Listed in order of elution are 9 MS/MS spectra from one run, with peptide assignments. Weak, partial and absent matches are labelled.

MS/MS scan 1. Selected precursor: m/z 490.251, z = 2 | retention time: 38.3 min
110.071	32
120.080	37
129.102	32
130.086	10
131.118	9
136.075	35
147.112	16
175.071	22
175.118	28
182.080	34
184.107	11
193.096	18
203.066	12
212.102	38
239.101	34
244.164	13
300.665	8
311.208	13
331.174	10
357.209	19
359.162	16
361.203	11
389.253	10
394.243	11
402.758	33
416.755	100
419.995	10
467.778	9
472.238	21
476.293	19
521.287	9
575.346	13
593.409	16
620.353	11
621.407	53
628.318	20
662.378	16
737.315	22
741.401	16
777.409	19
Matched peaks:
ion	m/z
y1 +Y	182.080
y2 +G	239.101
b5	628.318
b6 +I	741.401
H immonium	110.071
F immonium	120.080
Y immonium	136.075
Proposed peptide: KHSQFIGY
Chance of being right: 55%

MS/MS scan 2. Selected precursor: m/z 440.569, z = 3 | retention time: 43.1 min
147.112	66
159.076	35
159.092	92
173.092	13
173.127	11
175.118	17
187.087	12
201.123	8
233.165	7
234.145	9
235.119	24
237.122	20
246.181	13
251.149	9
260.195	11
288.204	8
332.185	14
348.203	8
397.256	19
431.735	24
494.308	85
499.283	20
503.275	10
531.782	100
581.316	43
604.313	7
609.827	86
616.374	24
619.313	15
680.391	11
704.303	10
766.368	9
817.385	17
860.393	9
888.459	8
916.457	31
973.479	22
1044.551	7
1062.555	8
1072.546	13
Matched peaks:
ion	m/z
y1 +K	147.112
y2 +V	246.181
y8(2+)	503.275
y9 +G	1062.555
y9(2+)	531.782
y10(2+) +V	581.316
y11(2+) +G	609.827
b2 +TG	159.076
y9-H2O	1044.551
Proposed peptide: TGVGMTREELVK
Chance of being right: 99%
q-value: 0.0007
Protein match: Endoplasmin (Hsp90b1, G3HQM6)
Residues whose order the peaks leave open: M5-L10

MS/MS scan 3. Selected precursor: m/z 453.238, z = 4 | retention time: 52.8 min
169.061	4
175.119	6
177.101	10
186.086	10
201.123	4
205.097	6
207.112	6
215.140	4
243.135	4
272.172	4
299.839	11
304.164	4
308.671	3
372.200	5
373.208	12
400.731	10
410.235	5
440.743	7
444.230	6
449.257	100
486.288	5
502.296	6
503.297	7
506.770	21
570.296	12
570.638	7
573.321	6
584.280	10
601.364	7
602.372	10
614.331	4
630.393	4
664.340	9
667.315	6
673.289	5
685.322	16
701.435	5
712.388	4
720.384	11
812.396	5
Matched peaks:
ion	m/z
y1 +R	175.119
y5(2+)	308.671
y7(2+) +AL	400.731
y8(2+) +P	449.257
y8(3+)	299.839
y9(2+) +D	506.770
y15(3+)	570.296
b3 +TNR	372.200
b5 +PD	584.280
b6 +T	685.322
y6-NH3	712.388
y8-NH3(2+)	440.743
b6-H2O	667.315
int(TL)	215.140
Proposed peptide: TNRPDTLDPALMRPGR
Chance of being right: 99%
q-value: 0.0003
Residues whose order the peaks leave open: N2-R3, P4-D5, A10-L11, M12-G15

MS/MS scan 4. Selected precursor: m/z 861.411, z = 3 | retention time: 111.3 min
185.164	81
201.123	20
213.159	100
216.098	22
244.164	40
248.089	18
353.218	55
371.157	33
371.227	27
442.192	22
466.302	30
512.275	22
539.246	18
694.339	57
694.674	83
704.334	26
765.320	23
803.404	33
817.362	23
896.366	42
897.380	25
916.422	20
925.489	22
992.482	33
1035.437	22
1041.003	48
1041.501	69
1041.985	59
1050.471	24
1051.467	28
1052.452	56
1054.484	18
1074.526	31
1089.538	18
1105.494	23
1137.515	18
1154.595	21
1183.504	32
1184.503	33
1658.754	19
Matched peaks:
ion	m/z
y2 +DN	248.089
y4 +KY	539.246
y7 +NQD	896.366
y9 +GV	1052.452
y10 +M	1183.504
b2 +VI	213.159
b10	925.489
y9-NH3	1035.437
b5-H2O	466.302
a2	185.164
int(PSAD)	371.157
int(PSADA)	442.192
y10 isotope	1184.503
Proposed peptide: VIISAPSADAPMFVMGVNQDKYDN
Chance of being right: 90%
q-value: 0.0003
Residues whose order the peaks leave open: V1-I2, I3-A10, P11-V14, G16-V17, N18-D20, K21-Y22, D23-N24

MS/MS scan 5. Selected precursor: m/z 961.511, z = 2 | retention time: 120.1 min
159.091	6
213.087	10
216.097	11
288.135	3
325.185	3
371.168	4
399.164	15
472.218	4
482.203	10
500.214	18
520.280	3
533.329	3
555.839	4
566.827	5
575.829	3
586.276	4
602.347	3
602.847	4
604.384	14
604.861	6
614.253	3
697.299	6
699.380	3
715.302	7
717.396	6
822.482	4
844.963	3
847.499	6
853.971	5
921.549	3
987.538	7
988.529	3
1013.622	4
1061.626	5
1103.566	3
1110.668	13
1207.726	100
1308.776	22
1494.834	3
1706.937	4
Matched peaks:
ion	m/z
y9	1013.622
y10 +P	1110.668
y10(2+)	555.839
y11 +P	1207.726
y12 +T	1308.776
y13 +W	1494.834
y15 +PD	1706.937
y15(2+)	853.971
b2 +SQ	216.097
b5 +PDW	614.253
b6 +T	715.302
y15-H2O(2+)	844.963
b6-H2O	697.299
int(PD)	213.087
int(WT)	288.135
int(PDW)	399.164
int(PDWT)	500.214
W immonium	159.091
Proposed peptide: SQPDWTPPPEVTLLLTK
Chance of being right: 90%
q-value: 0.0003
Residues whose order the peaks leave open: S1-Q2, P3-D4, P9-K17

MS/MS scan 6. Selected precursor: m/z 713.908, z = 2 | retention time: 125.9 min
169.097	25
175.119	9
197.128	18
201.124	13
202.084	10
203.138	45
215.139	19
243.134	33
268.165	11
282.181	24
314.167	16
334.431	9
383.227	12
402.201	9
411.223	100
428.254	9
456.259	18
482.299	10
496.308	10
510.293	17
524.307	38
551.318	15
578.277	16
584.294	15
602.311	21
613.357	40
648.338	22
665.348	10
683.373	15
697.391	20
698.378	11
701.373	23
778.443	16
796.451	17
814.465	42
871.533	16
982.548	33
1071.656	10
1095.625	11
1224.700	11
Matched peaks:
ion	m/z
y2 +IA	203.138
y6	613.357
b2 +IS	201.124
b6	602.311
b8 +IV	814.465
b10 +PA	982.548
b11 +L	1095.625
b12 +E	1224.700
y3-H2O	314.167
b6-H2O	584.294
b7-H2O	697.391
b7-NH3	698.378
b8-H2O	796.451
int(VPA)	268.165
int(PAL)	282.181
int(PALE)	411.223
int(PALEI)	524.307
Proposed peptide: ISSVQSIVPALEIA
Chance of being right: 90%
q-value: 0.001
Residues whose order the peaks leave open: I1-S2, S3-S6, I7-V8, P9-A10, I13-A14

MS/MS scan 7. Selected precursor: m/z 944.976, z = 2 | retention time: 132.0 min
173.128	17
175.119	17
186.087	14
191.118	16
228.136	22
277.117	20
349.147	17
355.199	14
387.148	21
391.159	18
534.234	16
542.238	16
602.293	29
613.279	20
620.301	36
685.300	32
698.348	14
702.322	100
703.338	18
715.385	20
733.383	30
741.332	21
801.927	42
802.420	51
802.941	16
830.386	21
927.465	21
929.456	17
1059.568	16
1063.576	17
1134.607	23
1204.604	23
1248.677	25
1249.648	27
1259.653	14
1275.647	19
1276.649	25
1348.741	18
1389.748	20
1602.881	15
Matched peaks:
ion	m/z
y6	534.234
y8 +PA	702.322
y10 +GA	830.386
y11 +V	929.456
b3 +SNF	349.147
b6 +SLA	620.301
b7 +I	733.383
b10 +LNV	1059.568
y8-NH3	685.300
b6-H2O	602.293
b7-H2O	715.385
int(VGA)	228.136
int(PAAGMN)	542.238
Proposed peptide: SNFSLAILNVGAPAAGMNAA
Chance of being right: 90%
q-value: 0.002
Residues whose order the peaks leave open: S1-F3, S4-A6, L8-N9, G11-A12, P13-A14, A15-A20

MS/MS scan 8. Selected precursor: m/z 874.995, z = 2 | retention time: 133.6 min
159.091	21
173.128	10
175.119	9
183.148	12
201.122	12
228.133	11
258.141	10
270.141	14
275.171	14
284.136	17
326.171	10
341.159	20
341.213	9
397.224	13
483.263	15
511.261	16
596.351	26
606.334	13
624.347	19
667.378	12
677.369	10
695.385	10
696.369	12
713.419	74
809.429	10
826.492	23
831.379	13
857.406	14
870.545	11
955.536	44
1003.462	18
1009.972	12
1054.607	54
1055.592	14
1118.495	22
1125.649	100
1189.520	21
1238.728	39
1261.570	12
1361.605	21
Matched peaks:
ion	m/z
y2 +QK	275.171
y6	713.419
y7 +I	826.492
y8 +E	955.536
y9 +V	1054.607
y10 +A	1125.649
y11 +L	1238.728
b3 +GLG	228.133
b5 +PW	511.261
b6 +L	624.347
b7 +A	695.385
y2-NH3	258.141
b6-H2O	606.334
b7-H2O	677.369
a6	596.351
int(PW)	284.136
int(IPD)	326.171
int(GPW)	341.159
int(PWL)	397.224
int(PWLAVE)	696.369
W immonium	159.091
Proposed peptide: GLGPWLAVEIPDLIQK
Chance of being right: 99%
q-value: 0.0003
Protein match: Ubiquitin-fold modifier-conjugating enzyme 1 (Ufc1, G3HU13)
Residues whose order the peaks leave open: G1-G3, P4-W5, P11-I14, Q15-K16

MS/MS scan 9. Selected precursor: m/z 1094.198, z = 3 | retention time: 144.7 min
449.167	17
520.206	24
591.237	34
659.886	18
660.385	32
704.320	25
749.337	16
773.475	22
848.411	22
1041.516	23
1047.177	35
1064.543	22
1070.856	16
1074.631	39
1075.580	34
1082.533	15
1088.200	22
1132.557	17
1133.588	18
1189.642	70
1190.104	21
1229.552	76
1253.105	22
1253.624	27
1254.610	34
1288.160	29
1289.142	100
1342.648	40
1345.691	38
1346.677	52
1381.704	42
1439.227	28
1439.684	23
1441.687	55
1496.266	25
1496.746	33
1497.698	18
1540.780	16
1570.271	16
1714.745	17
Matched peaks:
ion	m/z
y5	660.385
y6 +I	773.475
y9 +STL	1074.631
y10 +D	1189.642
y19(2+)	1132.557
y21(2+) +EL	1253.624
y22(2+) +A	1289.142
y23(2+) +I	1345.691
b5	520.206
b6 +A	591.237
b7 +I	704.320
prec-H2O(3+)	1088.200
int(AFDD)	449.167
Proposed peptide: AAFDDAIAELDTLSEESYKDSTLIMQLLR + a sodium ion in place of a proton (+21.982 Da) (site open)
Chance of being right: 40%

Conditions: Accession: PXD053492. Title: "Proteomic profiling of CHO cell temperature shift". The sample was sourced from Cricetulus griseus. Conditions of this sample: strain: CHO-K1 (monoclonal antibody producing); material: cells; medium: SFM-II; treatment: temperature shift to 31 °C. The peptides come from proteins digested with trypsin. Acquisition details: instrument Orbitrap Eclipse, fragmentation HCD.